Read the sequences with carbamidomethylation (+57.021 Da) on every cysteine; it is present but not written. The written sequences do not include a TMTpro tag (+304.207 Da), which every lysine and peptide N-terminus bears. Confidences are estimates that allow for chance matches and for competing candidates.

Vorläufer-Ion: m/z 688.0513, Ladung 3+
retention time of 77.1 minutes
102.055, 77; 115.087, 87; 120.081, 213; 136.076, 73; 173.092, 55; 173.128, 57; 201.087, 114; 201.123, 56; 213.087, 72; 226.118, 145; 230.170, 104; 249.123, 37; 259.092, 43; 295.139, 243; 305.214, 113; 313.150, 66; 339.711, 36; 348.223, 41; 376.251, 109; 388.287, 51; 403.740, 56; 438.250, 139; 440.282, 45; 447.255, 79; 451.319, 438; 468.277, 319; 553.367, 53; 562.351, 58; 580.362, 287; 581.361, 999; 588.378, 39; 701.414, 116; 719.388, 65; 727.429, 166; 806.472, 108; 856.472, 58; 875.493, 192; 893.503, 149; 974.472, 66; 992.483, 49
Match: YLPQSIAEEFEK (very high, 99%)
Mods: only the fixed ones
Formula: C83[13C]14H150N16[15N]4O28
Precursor error: +2.0 ppm
Bonds covered: 8 of 11
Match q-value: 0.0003
Precursor neutral mass: 2061.132 Da
Ion assignments: 451.32 -> y1 | 580.36 -> y2 | 727.43 -> y3 | 856.47 -> y4 | 468.28 -> b1 | 581.36 -> b2 | 806.47 -> b4 | 893.50 -> b5 | 562.35 -> y2-H2O | 875.49 -> b5-H2O | 440.28 -> a1 | 553.37 -> a2 | 173.09 -> int(AE-CO) | 173.13 -> int(SI-CO) | 201.09 -> int(AE) | 201.12 -> int(SI) | 226.12 -> int(PQ) | 259.09 -> int(EE) | 295.14 -> int(PQS-H2O) | 313.15 -> int(PQS) | 102.06 -> imm E | 120.08 -> imm F | 136.08 -> imm Y | 305.21 -> intact tag

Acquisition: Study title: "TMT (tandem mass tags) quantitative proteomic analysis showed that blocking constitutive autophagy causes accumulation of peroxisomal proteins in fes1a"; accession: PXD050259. The biological source of the sample is Arabidopsis thaliana. The sample: material: seedlings; medium: MS solid medium. Protease: trypsin. The peptide ions were fragmented by HCD; the mass spectrometer was Q Exactive HF.